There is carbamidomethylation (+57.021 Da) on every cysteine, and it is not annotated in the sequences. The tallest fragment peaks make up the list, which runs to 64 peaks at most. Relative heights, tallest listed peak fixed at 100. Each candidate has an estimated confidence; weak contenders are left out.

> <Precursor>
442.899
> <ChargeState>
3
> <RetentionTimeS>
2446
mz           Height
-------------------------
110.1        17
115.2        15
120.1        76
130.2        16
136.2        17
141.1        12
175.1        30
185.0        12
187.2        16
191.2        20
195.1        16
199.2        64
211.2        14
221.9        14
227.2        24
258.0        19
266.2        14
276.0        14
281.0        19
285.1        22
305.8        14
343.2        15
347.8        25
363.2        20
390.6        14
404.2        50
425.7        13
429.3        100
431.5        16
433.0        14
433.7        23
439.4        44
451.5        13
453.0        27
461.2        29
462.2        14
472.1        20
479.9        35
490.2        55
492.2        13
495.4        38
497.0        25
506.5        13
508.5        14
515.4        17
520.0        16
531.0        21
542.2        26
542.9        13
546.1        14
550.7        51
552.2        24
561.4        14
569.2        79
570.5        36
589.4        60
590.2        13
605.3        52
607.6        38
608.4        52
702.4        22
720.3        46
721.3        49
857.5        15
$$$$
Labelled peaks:
| m/z | ion |
|---|---|
| 110.1 | imm(H) |
| 175.1 | y1 |
| 199.2 | a2 |
| 227.2 | b2 |
| 363.2 | y3 |
| 429.3 | y7^2 |
| 479.9 | y8^2 |
| 492.2 | y4 |
| 515.4 | y9^2 |
| 550.7 | y10^2 |
| 605.3 | y5 |
| 607.6 | y11^2 |
| 720.3 | y6 |
| 857.5 | y7 |
Rank 1: LLAATHDLEGMR [0.99]
Formula: C56H95N17O18S; Share of listed intensity explained: 30%; Order not fixed by the main ion series: G10-M11

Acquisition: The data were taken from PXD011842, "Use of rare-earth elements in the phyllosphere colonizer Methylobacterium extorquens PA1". In terms of species, the sample is from Methylorubrum extorquens PA1. Experimental condition: strain: PA1; material: bacterial cells; setting: in planta (Arabidopsis thaliana phyllosphere). The digestion used trypsin. Which instrument and fragmentation? Orbitrap Fusion and HCD. Fragment masses are of low resolution, good to about 0.5 m/z.